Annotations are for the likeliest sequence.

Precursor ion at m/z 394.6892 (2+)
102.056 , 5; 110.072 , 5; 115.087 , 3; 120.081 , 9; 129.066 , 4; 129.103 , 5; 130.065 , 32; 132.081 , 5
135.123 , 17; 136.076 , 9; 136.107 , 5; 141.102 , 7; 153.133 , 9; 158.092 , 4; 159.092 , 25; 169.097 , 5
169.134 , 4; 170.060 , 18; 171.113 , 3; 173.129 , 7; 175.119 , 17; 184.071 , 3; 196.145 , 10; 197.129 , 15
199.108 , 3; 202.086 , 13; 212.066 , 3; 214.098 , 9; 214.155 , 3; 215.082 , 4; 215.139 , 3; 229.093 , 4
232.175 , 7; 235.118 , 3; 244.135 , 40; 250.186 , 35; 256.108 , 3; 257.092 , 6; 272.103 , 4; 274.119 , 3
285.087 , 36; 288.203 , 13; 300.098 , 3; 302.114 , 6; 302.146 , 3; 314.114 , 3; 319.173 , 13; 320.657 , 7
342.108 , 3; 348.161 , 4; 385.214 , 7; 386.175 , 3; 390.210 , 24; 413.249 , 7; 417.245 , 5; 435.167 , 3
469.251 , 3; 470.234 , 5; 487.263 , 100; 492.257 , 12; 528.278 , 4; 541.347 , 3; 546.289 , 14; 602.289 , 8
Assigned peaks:
* 158.09 = y1-NH3
* 159.09 = imm. W
* 175.12 = y1
* 244.14 = y5^2
* 274.12 = a2
* 302.11 = b2
* 302.15 = y3-NH3
* 319.17 = y3
* 386.18 = p-NH3^2
* 390.21 = y4
* 469.25 = y5-H2O
* 470.23 = y5-NH3
* 487.26 = y5
* 602.29 = y6
Candidate: WDPASGR, probability 99%
Mods: none
Chemical formula: C34H49N11O11
Theoretical neutral mass: 787.3613 Da
Precursor mass error: +3.2 ppm
Matched intensity: 39%
Backbone bonds with an ion: 5 of 6
Protein's organism: Mus musculus
Observed mass: 787.364 Da

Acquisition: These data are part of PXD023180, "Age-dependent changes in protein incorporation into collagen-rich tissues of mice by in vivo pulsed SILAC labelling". Sample from Mus musculus. Digested with trypsin. Fragmentation by HCD.